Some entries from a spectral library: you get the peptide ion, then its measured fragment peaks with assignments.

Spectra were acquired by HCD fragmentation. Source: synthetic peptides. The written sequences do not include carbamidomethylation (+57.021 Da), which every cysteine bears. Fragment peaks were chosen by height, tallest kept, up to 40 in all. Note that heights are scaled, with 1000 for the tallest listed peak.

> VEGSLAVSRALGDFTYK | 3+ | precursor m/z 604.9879
201.124,257 "a2"
229.118,278 "b2"
286.140,24 "b3"
310.176,12 "y2"
373.172,15 "b4"
558.293,29 "y4"
579.302,31 "y10^2"
598.985,42 "parent-H2O^3"
628.836,63 "y11^2"
664.355,137 "y12^2"
720.897,84 "y13^2"
730.342,16 "y6"
764.413,54 "y14^2"
783.919,25 "y15-H2O^2"
792.924,1000 "y15^2"
848.440,39 "y16-H2O^2"
857.445,279 "y16^2"
How sure: 0.99

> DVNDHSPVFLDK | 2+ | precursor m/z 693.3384
120.081,87 "immonium F"
129.103,155 "y1-H2O"
130.087,114 "y1-NH3"
147.113,356 "y1"
187.108,329 "a2"
215.103,194 "b2"
226.119,54
244.130,75 "y2-H2O"
262.140,643 "y2"
329.146,69 "b3"
375.224,310 "y3"
376.183,56
444.172,99 "b4"
471.756,226 "y8^2"
522.293,302 "y4"
529.269,107 "y9^2"
553.237,200 "a5"
576.754,127
577.285,87 "y10-H2O^2"
577.782,107 "y10-NH3^2"
581.233,287 "b5"
586.291,755 "y10^2"
635.826,328 "y11^2"
640.819,94
641.313,222
668.264,454 "b6"
675.332,56
675.822,125
684.334,734 "parent-H2O^2"
684.831,1000 "parent-NH3^2"
718.414,405 "y6"
805.446,439 "y7"
864.386,318 "b8"
942.504,216 "y8"
956.376,49
1011.455,271 "b9"
1057.535,103 "y9"
1124.539,222 "b10"
1171.574,111 "y10"
1239.564,200 "b11"
How sure: 0.99